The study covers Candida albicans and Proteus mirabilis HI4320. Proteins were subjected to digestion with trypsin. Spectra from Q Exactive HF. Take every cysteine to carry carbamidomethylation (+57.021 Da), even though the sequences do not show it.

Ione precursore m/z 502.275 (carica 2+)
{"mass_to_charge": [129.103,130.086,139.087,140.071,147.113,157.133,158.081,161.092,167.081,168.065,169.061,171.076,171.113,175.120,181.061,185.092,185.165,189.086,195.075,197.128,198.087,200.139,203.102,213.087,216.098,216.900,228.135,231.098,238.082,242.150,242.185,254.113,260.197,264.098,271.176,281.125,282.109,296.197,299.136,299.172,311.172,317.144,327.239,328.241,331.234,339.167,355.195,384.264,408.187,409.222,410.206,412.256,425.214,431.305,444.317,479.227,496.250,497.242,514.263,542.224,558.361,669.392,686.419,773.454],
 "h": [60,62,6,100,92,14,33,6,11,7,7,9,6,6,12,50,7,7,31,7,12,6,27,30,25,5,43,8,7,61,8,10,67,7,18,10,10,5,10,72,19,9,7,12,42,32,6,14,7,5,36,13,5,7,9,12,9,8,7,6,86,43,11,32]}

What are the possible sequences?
{"ETSQGGLAIK": "99%"}

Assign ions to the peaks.
y1 at 147.11; y2 at 260.20; y3 at 331.23; y4 at 444.32; y6 at 558.36; y7 at 686.42; y8 at 773.45; b2 at 231.10; y1-18 at 129.10; y1-17 at 130.09; y2-18 at 242.19; y7-17 at 669.39; b2-18 at 213.09; b6-18 at 542.22; a2 at 203.10; int(GGL) at 228.14; int(GLA) at 242.15; int(TSQ-18) at 299.14; int(GGLA) at 299.17; int(TSQ) at 317.14

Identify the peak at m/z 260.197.
The signal at m/z 260.197 corresponds to y2, namely the last 2 residues (IK), charge 1+.

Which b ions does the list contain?
b2.